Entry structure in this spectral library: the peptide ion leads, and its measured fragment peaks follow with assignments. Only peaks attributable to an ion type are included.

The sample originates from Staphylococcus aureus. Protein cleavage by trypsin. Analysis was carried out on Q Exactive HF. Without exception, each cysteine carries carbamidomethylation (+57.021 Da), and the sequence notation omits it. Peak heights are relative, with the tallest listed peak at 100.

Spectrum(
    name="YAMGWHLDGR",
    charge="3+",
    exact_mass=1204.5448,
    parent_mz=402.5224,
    peak_list=[(86.097,22,"L/I immonium"),(104.053,8,"M immonium"),(110.072,35,"H immonium"),(112.087,4,"R-NH3 immonium"),(136.076,100,"Y immonium"),(158.093,7,"y1-NH3"),(159.092,35,"W immonium"),(175.119,16,"y1"),(207.113,17,"a2"),(215.114,8,"y2-NH3"),(223.156,6,"int. HL-CO"),(232.141,39,"y2"),(251.150,21,"int. HL"),(299.159,11,"y5²⁺"),(347.168,9,"y3"),(381.167,4,"int. GWH"),(460.252,13,"y4"),(597.311,15,"y5"),(840.413,5,"y7")]
)
Estimated probability: 99%

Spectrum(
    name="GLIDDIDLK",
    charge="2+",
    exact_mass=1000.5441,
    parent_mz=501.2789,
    peak_list=[(84.081,9,"K-NH3 immonium"),(86.097,100,"L/I immonium"),(129.102,16,"y1-H2O"),(130.086,9,"y1-NH3"),(143.118,53,"a2"),(147.113,17,"y1"),(171.113,11,"b2"),(201.123,10,"int. ID-CO"),(229.118,9,"int. ID"),(231.061,4,"int. DD"),(260.197,20,"y2"),(344.145,16,"int. IDD"),(375.224,9,"y3"),(459.172,12,"int. DDID"),(488.308,5,"y4"),(603.336,5,"y5"),(718.361,10,"y6"),(831.445,4,"y7")]
)
Estimated probability: 99%